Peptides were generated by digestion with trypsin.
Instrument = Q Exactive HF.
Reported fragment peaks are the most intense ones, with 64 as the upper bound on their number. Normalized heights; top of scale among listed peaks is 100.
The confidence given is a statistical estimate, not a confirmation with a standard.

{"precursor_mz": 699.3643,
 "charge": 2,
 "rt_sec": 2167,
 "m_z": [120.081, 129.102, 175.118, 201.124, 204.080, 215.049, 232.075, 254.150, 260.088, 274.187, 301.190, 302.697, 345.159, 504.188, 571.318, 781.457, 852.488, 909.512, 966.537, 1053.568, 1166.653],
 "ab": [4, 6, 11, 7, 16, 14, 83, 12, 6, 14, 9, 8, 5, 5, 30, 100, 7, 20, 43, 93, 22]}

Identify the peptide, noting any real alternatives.
AC[Carbamidomethyl]ISGGAPLPAEVR (prob. 99%)

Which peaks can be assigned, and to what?
175.12: y1 | 274.19: y2 | 571.32: y5 | 781.46: y7 | 852.49: y8 | 909.51: y9 | 966.54: y10 | 1053.57: y11 | 1166.65: y12 | 232.08: b2 | 345.16: b3 | 204.08: a2 | 201.12: IS internal

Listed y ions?
y1, y2, y5, y7, y8, y9, y10, y11 and y12.